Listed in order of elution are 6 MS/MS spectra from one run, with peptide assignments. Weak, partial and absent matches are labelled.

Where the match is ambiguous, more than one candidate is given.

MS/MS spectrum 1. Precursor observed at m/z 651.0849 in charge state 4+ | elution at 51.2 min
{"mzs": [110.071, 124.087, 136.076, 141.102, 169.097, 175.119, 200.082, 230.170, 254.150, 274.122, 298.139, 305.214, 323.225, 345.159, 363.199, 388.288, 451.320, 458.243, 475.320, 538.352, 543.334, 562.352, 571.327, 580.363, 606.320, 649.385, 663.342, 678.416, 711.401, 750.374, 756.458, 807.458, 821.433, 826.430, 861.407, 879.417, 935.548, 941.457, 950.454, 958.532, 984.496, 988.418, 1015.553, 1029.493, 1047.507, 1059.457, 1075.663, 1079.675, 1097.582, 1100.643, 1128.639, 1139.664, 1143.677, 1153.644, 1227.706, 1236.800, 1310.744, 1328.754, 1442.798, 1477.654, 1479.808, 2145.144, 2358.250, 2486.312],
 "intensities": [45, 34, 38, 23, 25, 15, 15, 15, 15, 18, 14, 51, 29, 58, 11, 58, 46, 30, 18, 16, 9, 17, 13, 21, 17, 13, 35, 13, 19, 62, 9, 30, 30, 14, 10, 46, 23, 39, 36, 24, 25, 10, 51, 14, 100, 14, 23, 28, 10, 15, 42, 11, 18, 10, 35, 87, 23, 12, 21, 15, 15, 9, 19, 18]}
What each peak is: 175.119 is y1 | 363.199 is y3 | 606.320 is y6 | 663.342 is y7 | 750.374 is y8 | 879.417 is y9 | 950.454 is y10 | 1047.507 is y11 | 1479.808 is y12 | 274.122 is b2 | 345.159 is b3 | 458.243 is b4 | 571.327 is b5 | 826.430 is b12 2+ | 861.407 is y9-H2O | 1029.493 is y11-H2O | 543.334 is a5 | 298.139 is int PAE | 649.385 is int SEK(tmtpro) | 136.076 is immonium Y | 305.214 is tag ion
Proposed peptide: LC(cam)ALLYGDSEK(tmtpro)PAESGGSVTSR
How sure: 0.99
Next best: -
Formula: C104[13C]7H182N28[15N]2O39S
Matched intensity: 37%

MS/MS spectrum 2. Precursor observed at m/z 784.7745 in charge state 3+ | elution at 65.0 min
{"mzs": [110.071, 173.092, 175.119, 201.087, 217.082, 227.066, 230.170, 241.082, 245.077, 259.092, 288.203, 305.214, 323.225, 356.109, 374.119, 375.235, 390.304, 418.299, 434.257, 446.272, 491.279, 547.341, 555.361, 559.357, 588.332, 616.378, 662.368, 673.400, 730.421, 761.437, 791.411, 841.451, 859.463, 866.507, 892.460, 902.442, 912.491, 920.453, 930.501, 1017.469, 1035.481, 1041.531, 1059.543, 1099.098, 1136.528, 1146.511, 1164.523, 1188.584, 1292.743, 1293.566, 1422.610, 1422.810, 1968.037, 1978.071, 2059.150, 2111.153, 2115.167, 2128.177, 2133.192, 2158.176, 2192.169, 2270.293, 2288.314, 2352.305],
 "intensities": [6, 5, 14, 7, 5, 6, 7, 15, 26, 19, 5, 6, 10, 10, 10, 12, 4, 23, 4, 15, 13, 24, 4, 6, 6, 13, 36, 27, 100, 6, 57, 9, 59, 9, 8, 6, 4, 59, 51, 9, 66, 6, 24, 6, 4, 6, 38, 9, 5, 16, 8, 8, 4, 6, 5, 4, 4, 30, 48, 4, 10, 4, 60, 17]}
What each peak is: 175.119 is y1 | 555.361 is y5 | 930.501 is y8 | 434.257 is b1 | 761.437 is b4 | 1422.810 is b7 | 866.507 is y8-CH4SO | 912.491 is y8-H2O | 2352.305 is parent | 305.214 is tag ion
Proposed peptide: (tmtpro)-EVLDK(tmtpro)NDM(ox)VELLGPR
How sure: 0.50
Next best: none of these, 0.50

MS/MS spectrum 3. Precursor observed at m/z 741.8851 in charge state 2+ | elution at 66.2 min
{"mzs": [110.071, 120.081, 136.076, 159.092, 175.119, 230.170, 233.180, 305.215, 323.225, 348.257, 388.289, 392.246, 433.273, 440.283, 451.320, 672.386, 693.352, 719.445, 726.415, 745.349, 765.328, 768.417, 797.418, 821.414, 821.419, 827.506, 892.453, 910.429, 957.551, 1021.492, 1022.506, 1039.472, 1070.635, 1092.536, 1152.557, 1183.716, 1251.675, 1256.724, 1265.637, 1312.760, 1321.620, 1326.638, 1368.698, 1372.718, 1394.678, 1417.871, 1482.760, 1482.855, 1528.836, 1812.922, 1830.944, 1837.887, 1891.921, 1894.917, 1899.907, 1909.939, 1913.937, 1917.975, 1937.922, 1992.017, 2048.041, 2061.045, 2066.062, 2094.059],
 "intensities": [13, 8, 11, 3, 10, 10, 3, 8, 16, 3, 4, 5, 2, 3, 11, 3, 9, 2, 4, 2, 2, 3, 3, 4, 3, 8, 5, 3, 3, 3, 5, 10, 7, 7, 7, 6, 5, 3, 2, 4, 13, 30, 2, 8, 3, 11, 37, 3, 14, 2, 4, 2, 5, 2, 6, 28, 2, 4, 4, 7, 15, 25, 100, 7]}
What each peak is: 175.119 is y1 | 719.445 is b4 | 1482.760 is parent | 305.215 is tag ion
Proposed peptide: (tmtpro)-GMLLMEEAER
How sure: 0.30
Next best: none of these, 0.70

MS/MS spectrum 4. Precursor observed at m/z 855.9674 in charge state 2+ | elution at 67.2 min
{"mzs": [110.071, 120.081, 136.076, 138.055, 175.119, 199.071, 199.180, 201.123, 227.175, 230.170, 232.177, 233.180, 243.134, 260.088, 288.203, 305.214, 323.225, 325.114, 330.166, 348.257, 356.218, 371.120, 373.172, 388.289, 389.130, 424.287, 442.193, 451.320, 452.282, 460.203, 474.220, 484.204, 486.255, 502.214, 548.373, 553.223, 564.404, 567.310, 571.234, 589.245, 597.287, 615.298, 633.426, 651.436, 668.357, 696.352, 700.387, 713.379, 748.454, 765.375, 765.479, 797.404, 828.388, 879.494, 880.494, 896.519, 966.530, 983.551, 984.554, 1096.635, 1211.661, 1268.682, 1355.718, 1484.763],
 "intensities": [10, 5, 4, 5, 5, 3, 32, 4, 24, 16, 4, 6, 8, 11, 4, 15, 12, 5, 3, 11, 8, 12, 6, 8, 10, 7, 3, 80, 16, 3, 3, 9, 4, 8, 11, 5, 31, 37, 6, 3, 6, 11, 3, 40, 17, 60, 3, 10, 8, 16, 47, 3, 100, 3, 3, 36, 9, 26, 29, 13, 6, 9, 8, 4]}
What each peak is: 451.320 is y1 | 564.404 is y2 | 651.436 is y3 | 765.479 is y4 | 896.519 is y5 | 983.551 is y6 | 1096.635 is y7 | 1211.661 is y8 | 1268.682 is y9 | 1355.718 is y10 | 1484.763 is y11 | 227.175 is b2 | 356.218 is b3 | 615.298 is b6 | 633.426 is y3-H2O | 748.454 is y4-NH3 | 879.494 is y5-NH3 | 966.530 is y6-NH3 | 597.287 is b6-H2O | 797.404 is b8-H2O | 199.180 is a2 | 201.123 is int LS | 243.134 is int LE | 260.088 is int SGD | 330.166 is int LES | 373.172 is int SGDL | 389.130 is int ESGD | 305.214 is tag ion | 880.494 is y5-NH3 M+1 | 984.554 is y6 M+1
Proposed peptide: LLESGDLSMNSIK(tmtpro)
How sure: 0.99
Next best: -
Formula: C67[13C]7H128N16[15N]2O25S
Matched intensity: 54%

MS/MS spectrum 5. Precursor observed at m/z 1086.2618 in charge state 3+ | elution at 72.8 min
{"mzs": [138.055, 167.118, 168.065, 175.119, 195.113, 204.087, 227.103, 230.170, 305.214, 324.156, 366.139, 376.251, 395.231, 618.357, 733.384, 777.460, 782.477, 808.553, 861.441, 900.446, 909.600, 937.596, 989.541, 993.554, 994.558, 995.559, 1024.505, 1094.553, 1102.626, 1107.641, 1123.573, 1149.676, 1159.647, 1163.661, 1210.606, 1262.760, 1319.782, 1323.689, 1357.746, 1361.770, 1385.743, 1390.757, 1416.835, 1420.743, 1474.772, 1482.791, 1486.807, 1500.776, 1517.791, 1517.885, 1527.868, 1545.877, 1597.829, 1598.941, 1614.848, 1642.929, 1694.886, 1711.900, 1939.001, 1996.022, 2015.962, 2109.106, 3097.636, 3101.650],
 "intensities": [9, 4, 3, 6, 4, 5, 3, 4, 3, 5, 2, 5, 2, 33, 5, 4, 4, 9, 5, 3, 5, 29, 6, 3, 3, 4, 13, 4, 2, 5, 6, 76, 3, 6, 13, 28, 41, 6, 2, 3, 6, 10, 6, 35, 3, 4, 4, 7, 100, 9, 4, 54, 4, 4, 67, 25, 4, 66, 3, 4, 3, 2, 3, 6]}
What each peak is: 175.119 is y1 | 618.357 is y6 | 733.384 is y7 | 861.441 is y8 | 1024.505 is y9 | 1123.573 is y10 | 1210.606 is y11 | 1323.689 is y12 | 1420.743 is y13 | 1517.791 is y14 | 1614.848 is y15 | 1711.900 is y16 | 376.251 is b1 | 808.553 is b2 | 937.596 is b3 | 1149.676 is b5 | 1262.760 is b6 | 1319.782 is b7 | 1416.835 is b8 | 1545.877 is b9 | 1642.929 is b10 | 1500.776 is y14-NH3 | 1597.829 is y15-NH3 | 1694.886 is y16-NH3 | 1527.868 is b9-H2O | 909.600 is a3 | 1517.885 is a9 | 167.118 is int PP-CO | 195.113 is int PP | 227.103 is int EP | 324.156 is int PEP | 395.231 is int PPLS | 305.214 is tag ion
Proposed peptide: (tmtpro)-AK(tmtpro)EPDIGPEPPPPLSVYQN(deam)GTATIR
How sure: 0.99
Next best: -
Formula: C134[13C]14H236N32[15N]4O45
Matched intensity: 84%

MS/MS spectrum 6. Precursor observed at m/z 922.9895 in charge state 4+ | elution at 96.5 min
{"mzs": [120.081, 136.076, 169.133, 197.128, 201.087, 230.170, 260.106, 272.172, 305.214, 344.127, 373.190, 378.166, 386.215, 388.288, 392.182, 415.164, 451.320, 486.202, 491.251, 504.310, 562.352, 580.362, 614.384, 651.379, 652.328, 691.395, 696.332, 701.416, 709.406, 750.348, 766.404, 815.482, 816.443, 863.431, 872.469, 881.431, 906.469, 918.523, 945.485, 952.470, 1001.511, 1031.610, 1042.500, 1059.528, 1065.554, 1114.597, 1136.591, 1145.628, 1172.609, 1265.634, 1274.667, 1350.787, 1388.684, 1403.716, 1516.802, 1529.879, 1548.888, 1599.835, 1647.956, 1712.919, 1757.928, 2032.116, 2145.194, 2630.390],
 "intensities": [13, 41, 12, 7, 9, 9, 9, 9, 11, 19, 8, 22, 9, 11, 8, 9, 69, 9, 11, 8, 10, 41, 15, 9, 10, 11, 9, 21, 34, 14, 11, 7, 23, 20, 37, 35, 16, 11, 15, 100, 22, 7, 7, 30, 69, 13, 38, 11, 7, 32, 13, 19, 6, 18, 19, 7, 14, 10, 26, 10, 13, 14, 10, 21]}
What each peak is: 451.320 is y1 | 580.362 is y2 | 709.406 is y3 | 872.469 is y4 | 1001.511 is y5 | 1114.597 is y6 | 2032.116 is y11 | 2145.194 is y12 | 2630.390 is y17 | 378.166 is b3 | 491.251 is b4 | 750.348 is b6 | 863.431 is b7 | 562.352 is y2-H2O | 691.395 is y3-H2O | 344.127 is int PMD | 373.190 is int IMQ | 392.182 is int DYI | 415.164 is int PMDA | 486.202 is int PMDAA | 136.076 is immonium Y | 305.214 is tag ion
Proposed peptide: VDYIMQLPVPMDAALNK(tmtpro)EELLEYEEK(tmtpro)
How sure: 0.99
Next best: -
Formula: C154[13C]14H268N32[15N]4O51S2
Matched intensity: 38%

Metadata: In terms of species, the sample is from Rattus norvegicus. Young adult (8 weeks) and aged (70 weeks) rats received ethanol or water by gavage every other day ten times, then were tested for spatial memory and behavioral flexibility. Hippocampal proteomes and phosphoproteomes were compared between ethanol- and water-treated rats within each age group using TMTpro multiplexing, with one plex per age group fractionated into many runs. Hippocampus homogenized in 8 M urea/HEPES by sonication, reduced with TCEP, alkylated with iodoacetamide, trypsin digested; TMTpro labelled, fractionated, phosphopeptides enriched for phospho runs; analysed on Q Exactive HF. Experimental condition: material: hippocampus; time: young adult (8 weeks old at start); tmt mix: ethanol gavage and water gavage rats; fraction: 22. Proteins were cut into peptides with trypsin. Instrument: Q Exactive HF.